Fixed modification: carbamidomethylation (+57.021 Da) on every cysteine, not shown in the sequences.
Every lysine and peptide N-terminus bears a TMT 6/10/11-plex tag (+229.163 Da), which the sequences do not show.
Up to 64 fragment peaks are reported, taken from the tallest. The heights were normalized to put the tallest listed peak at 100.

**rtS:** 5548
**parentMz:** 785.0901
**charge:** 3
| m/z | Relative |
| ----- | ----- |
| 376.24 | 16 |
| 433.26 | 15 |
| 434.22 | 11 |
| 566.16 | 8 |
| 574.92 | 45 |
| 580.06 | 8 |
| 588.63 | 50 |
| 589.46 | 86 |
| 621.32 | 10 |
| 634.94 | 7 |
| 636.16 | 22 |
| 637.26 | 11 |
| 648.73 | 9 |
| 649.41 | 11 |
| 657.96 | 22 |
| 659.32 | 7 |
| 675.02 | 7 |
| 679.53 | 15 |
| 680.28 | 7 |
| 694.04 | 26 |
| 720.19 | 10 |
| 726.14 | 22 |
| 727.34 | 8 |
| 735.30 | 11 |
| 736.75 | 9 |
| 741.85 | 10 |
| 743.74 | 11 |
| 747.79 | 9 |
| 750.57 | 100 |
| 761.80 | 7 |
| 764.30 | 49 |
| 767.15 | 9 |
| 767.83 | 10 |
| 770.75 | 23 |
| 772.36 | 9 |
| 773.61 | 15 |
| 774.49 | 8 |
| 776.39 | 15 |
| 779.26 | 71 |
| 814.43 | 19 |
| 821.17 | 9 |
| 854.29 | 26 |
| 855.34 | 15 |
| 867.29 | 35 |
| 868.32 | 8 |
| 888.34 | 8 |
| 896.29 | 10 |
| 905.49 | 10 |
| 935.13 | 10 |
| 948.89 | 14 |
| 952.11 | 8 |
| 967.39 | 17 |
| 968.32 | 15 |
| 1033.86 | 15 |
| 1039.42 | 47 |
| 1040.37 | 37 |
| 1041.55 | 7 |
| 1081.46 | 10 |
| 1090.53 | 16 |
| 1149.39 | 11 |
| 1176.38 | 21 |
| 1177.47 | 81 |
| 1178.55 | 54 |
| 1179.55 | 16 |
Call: VEYVFGDHPLIQFQYIR 0.99
Modifications: only the fixed ones
Precursor error: +0.6 ppm
Share of listed intensity explained: 61%
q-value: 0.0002
Protein: Phosphatidylinositol 4,5-bisphosphate 3-kinase catalytic subunit beta isoform (Pik3cb, Q8BTI9)
Position in protein: 248-264
Neutral mass: 2352.248 Da
Peaks accounted for:
726.14	y5
854.29	y6
967.39	y7
1177.47	y9
589.46	y9^2
657.96	y10^2
743.74	y12^2
621.32	b3
720.19	b4
867.29	b5
1039.42	b7
1176.38	b8
588.63	b8^2
694.04	b10^2
750.57	b11^2
814.43	b12^2
888.34	b13^2
952.11	b14^2
1033.86	b15^2
896.29	a6
779.26	p-H2O^3
855.34	y6 M+1
868.32	b5 M+1
1040.37	b7 M+1
1178.55	y9 M+1

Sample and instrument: The sample was taken from Mus musculus. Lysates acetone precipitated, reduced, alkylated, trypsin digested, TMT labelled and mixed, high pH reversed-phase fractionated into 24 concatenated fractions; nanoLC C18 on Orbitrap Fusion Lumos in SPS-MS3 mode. Proteins were subjected to digestion with trypsin. Fragmentation technique: CID. Low-resolution MS/MS; allow 0.5 m/z on fragment masses.